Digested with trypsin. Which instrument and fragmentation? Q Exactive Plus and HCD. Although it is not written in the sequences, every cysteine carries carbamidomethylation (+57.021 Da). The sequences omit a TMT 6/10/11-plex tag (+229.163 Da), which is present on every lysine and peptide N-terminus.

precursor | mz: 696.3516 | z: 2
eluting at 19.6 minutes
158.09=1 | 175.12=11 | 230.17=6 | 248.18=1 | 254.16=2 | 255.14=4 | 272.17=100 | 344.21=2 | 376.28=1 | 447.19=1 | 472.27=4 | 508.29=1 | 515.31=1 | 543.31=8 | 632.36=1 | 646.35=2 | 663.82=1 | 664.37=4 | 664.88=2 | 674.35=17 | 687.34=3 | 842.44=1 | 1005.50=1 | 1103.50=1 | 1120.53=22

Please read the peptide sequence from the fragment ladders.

The precursor at m/z 696.3516 with charge 2+ has a neutral mass of 1390.689 Da.

b ions: N-terminus first, starting mass one proton (1.007):
b1 344.21: +343.20 = N with the terminal +229.16
b2 472.27: +128.06 = Q
b3 543.31: +71.04 = A
b4 674.35: +131.04 = M
b6 842.44: +168.09 = maybe A + P; order not shown
b7 1005.50: +163.06 = Y
b8 1120.53: +115.03 = D
Remaining mass between the last b ion and MH+ - H2O: 253.16 = maybe P + R; order not shown

Combined: NQAM[168.09]YD[253.16]. These steps give only the mass of each gap.

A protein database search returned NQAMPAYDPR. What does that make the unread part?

PA weighs 168.090, for the gap of 168.09.
PR weighs 253.154, for the gap of 253.16.
The peptide's calculated mass is 1390.687 Da.

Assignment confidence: 99%
Fragment assignments:
y1-NH3 158.09
y1 175.12
whole tag 230.17
y2-H2O 254.16
y2-NH3 255.14
y2 272.17
b1 344.21
int PAYD 447.19
b2 472.27
a3 515.31
b3 543.31
a4 646.35
b4 674.35
prec-H2O++ 687.34
b6 842.44
b7 1005.50
b8-NH3 1103.50
b8 1120.53